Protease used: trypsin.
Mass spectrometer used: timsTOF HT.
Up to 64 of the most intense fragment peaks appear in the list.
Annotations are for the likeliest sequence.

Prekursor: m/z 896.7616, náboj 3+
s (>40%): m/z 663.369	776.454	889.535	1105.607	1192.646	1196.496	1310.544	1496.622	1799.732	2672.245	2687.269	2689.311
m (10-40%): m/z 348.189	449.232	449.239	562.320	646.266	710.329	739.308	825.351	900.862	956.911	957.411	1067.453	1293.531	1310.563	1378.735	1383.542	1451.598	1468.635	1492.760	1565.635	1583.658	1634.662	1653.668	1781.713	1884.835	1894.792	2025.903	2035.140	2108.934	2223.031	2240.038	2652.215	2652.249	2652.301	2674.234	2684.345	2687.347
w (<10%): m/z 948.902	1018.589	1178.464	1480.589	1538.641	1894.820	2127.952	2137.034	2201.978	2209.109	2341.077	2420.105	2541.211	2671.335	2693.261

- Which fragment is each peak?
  [(776.454, "y7"), (663.369, "y6"), (1496.622, "b13"), (1310.544, "b12"), (1192.646, "y11"), (1105.607, "y10"), (1196.496, "b11"), (889.535, "y8"), (1799.732, "b16"), (1583.658, "b14"), (1781.713, "b16-18"), (449.232, "y4"), (957.411, "b17^2 iso1"), (1468.635, "a13"), (2108.934, "b19-18"), (562.320, "y5"), (1894.792, "b17-18"), (1565.635, "b14-18"), (1492.760, "y13"), (956.911, "b17^2"), (825.351, "b7"), (1067.453, "b10"), (2025.903, "b18"), (1378.735, "y12"), (710.329, "b6"), (1293.531, "b12-17"), (348.189, "y3"), (1653.668, "b15-17"), (2223.031, "b20-17"), (2240.038, "b20"), (1018.589, "y9"), (2420.105, "y22-18"), (2341.077, "b21"), (2137.034, "y20")]

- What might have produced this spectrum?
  {"IHWDSADAGNENWSSEILTLTNSK": "99%"}